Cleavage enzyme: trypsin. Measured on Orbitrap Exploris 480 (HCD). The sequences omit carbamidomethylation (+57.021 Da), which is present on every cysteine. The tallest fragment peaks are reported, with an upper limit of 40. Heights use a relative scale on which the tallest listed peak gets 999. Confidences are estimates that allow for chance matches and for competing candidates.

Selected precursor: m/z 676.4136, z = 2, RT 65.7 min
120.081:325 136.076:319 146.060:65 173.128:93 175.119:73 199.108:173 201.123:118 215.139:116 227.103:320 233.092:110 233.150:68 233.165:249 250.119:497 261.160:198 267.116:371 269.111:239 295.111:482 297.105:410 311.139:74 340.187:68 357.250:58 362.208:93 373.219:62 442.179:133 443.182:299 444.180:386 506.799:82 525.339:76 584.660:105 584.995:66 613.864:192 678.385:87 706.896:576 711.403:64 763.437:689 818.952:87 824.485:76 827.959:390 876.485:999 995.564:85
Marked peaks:
201.12 → b2
173.13 → a2
525.34 → y5
824.49 → y8
711.40 → y7
357.25 → y3
ID: TVLTIIGEPAPLK
Posterior probability: 90%
Not ruled out: n/a
Theoretical neutral mass: 1350.8123 Da | Order taken from the database: T1-V2, L3-I5, G7-E8, P9-A10, P11-K13